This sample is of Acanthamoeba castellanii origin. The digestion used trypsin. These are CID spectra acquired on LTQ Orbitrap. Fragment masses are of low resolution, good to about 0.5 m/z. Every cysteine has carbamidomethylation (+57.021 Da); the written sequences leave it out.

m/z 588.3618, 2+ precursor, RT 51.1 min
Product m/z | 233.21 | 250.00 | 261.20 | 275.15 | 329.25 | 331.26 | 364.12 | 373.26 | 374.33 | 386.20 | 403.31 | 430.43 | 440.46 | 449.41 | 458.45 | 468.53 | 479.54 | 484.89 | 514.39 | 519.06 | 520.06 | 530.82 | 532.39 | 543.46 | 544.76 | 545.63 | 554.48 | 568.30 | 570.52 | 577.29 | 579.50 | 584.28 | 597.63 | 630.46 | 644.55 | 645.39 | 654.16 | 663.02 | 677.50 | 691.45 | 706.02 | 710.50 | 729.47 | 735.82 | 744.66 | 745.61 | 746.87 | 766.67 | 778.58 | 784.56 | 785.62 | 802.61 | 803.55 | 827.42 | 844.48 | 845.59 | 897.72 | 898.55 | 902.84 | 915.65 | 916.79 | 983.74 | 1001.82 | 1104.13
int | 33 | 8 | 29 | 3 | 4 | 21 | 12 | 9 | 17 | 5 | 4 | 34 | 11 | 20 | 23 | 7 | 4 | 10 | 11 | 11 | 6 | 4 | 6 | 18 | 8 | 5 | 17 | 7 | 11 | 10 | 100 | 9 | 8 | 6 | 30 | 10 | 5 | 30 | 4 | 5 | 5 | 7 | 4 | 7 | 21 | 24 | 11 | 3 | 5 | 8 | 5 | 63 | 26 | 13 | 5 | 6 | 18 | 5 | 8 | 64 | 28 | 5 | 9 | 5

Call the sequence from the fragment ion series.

With m/z 588.3618 and charge 2+, the precursor has a neutral mass of 1174.709 Da.

The y-ion series, read from the C-terminus, with a start of 19.018 (water plus a proton):
y 331.26: +312.24 = tentatively R + R
y 430.43: +99.17 = V
y 543.46: +113.03 = L/I
y 644.55: +101.09 = T
y 745.61: +101.06 = T
y 802.61: +57.00 = G
y 915.65: +113.04 = L/I
The last y ion falls 260.07 short of MH+, which corresponds to a gap consistent with E + M, or F + L/I, or L/I + M(+15.99), or P + Y

The b ladder begins at 1.007 (a proton) and is read from the N-terminus:
b2 261.20: +260.19 = a gap consistent with E + M, or F + L/I, or L/I + M(+15.99), or P + Y
b3 374.33: +113.13 = L/I
b5 532.39: +158.06 = a gap consistent with A + S, or G + T
b 845.59: +313.20 = a gap that this step does not resolve
b 1001.82: +156.23 = a gap consistent with R, or G + V
From the final b ion to the full peptide (MH+, water subtracted): 155.89 = R

That gives <gap 260.19>LGTTLV<gap 156.23>R; these steps do not settle the rest. Mass does not tell L from I, so L stands for either.

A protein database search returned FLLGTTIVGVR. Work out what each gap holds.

260.19 Da is FL, whose residues add up to 260.152.
156.23 Da is GV, whose residues add up to 156.090.
Whole peptide: calculated 1174.707 Da, measured 1174.709.

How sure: 0.99
Ion assignments:
- parent-H2O++, 579.50
- y9, 915.65
- y8, 802.61
- y4, 430.43
- a2, 233.21
- y6, 644.55
- b2, 261.20
- y9 isotope, 916.79
- y8 isotope, 803.55
- y7, 745.61
- y9++, 458.45
- y3, 331.26
- y9-H2O++, 449.41
- y9-H2O, 897.72
- y5, 543.46
- b3, 374.33
- b5-H2O, 514.39
- y6 isotope, 645.39
- b10, 1001.82
- y7++, 373.26
- y8-H2O, 784.56
- b8, 845.59
- b5, 532.39
- b10-H2O, 983.74
- b7-NH3, 729.47
- a4, 403.31